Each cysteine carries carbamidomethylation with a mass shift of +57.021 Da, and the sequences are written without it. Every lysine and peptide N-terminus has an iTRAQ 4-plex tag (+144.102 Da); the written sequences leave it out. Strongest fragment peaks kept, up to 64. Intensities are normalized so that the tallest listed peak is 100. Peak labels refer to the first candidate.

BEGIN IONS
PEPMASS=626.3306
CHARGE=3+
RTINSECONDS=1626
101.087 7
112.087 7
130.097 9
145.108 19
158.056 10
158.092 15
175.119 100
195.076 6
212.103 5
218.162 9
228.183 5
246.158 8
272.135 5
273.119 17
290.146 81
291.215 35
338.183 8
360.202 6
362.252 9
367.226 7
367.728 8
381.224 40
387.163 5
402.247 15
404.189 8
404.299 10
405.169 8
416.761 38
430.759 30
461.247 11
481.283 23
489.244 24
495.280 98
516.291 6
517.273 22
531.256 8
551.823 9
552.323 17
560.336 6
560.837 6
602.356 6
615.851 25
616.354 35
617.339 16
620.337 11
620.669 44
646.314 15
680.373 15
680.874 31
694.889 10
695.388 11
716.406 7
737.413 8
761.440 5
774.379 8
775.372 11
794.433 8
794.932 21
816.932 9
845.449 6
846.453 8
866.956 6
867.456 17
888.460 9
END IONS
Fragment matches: 175.12 is y1, 495.28 is b6++, 290.15 is y2, 620.67 is p-NH3+++, 381.22 is b4++, 616.35 is b8++, 680.87 is b9++, 430.76 is b5++, 489.24 is b3, 517.27 is y4, 145.11 is cleaved tag, 273.12 is y2-NH3, 646.31 is y5, 402.25 is internal-EK, 158.09 is y1-NH3, 695.39 is y10++ iso1, 620.34 is p-H2O+++, 775.37 is y6, 461.25 is a3, 694.89 is y10++, 218.16 is a1, 551.82 is b7++, 794.43 is b11++, 404.19 is y3, 737.41 is b10++, 246.16 is b1, 112.09 is imm. R-NH3, 360.20 is b2, 516.29 is internal-NEK, 761.44 is b4, 272.14 is y2-H2O, 387.16 is y3-NH3
Peptide: TNEKVELQ[Deamidated]ELNDR 75%; alternatively TNEKVELQELNDR with an M+1 precursor 15%; alternatively TNEKVELQELN[Deamidated]DR 5%
Measured neutral mass: 1875.970 Da

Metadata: Material from Homo sapiens was analysed. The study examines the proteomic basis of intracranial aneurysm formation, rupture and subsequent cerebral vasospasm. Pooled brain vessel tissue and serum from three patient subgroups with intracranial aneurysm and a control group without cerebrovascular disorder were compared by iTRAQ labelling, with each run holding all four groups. Recorded for this sample: material: brain vessel tissue; groups in itraq mix: control and three intracranial aneurysm subgroups (pooled). Digested with trypsin. Spectra were acquired by HCD fragmentation; the instrument was LTQ Orbitrap.